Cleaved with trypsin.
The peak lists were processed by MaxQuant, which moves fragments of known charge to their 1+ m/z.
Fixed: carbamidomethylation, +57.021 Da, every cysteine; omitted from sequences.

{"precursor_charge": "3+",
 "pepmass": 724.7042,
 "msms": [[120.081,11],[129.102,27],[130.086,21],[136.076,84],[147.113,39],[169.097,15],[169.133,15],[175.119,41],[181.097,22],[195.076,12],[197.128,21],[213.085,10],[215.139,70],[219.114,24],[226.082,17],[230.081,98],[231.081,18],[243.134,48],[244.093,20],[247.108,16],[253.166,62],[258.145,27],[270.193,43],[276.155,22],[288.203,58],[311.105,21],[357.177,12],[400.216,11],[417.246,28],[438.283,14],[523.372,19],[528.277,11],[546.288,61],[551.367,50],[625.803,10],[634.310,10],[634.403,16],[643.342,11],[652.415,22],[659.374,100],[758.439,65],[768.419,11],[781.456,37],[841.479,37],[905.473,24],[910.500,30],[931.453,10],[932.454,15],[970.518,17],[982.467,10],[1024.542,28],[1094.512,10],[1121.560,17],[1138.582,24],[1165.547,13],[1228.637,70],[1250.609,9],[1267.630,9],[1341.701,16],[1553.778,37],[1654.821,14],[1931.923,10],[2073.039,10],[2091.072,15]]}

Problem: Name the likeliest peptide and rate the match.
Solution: {"IRPAITEENNEM[Oxidation]VLEELR": "99%"}

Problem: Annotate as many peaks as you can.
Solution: 175.12 y1, 288.20 y2, 417.25 y3, 546.29 y4, 659.37 y5, 758.44 y6, 905.47 y7, 270.19 b2, 438.28 b4, 551.37 b5, 652.42 b6, 781.46 b7, 910.50 b8, 1024.54 b9, 1138.58 b10, 1267.63 b11, 400.22 y3-NH3, 528.28 y4-H2O, 841.48 y7-CH4SO, 970.52 y8-CH4SO, 253.17 b2-NH3, 634.40 b6-H2O, 1121.56 b10-NH3, 1250.61 b11-NH3, 625.80 b11-NH3++, 523.37 a5, 169.10 internal-PA, 197.13 internal-IT-H2O, 215.14 internal-IT, 226.08 internal-EN-H2O, 243.13 internal-LE, 244.09 internal-EN

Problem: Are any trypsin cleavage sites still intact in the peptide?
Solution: It has none.